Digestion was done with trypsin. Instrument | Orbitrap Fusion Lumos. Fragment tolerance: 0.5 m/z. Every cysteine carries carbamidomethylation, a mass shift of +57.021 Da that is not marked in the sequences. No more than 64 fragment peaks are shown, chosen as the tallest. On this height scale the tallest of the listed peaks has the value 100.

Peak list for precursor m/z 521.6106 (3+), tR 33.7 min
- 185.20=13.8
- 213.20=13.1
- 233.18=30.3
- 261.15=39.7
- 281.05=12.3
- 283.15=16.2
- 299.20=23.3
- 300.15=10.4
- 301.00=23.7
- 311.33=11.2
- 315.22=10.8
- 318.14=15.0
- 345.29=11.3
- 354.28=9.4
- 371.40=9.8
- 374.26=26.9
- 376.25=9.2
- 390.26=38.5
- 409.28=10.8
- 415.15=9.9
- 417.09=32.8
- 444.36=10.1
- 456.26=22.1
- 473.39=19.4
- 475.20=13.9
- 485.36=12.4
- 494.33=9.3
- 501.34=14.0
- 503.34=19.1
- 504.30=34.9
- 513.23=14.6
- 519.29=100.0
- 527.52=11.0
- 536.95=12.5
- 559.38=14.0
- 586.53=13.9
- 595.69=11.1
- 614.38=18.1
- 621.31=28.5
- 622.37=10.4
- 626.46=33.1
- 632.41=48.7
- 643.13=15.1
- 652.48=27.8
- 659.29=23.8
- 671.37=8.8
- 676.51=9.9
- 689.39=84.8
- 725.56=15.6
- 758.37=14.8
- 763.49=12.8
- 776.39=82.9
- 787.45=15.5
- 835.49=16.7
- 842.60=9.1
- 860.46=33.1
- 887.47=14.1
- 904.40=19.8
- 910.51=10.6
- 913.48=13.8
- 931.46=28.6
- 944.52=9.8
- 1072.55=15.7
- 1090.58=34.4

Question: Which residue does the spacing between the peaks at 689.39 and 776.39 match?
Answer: Delta = 87.00; match: serine (S) (residue mass 87.03).

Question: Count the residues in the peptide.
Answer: It contains 14 residues.

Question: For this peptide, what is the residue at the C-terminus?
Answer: That is arginine (R).

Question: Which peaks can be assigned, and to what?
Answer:
- y3 +QSR, 390.26
- y4 +E, 519.29
- y5 +L, 632.41
- y6 +G, 689.39
- y6++, 345.29
- y7 +S, 776.39
- y8 +Q, 904.40
- y10 +GE, 1090.58
- b2 +FL, 261.15
- b3 +L, 374.26
- b4 +V, 473.39
- b7 +GEQ, 787.45
- b9 +SG, 931.46
- y5-H2O, 614.38
- y6-H2O, 671.37
- y8-NH3, 887.47
- y10-H2O, 1072.55
- b9-H2O, 913.48
- a2, 233.18

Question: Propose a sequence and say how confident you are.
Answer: FLLVGEQSGLEQSR 0.99

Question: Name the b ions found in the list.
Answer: b2, b3, b4, b7 and b9.

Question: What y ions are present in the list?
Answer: y3, y4, y5, y6, y7, y8 and y10.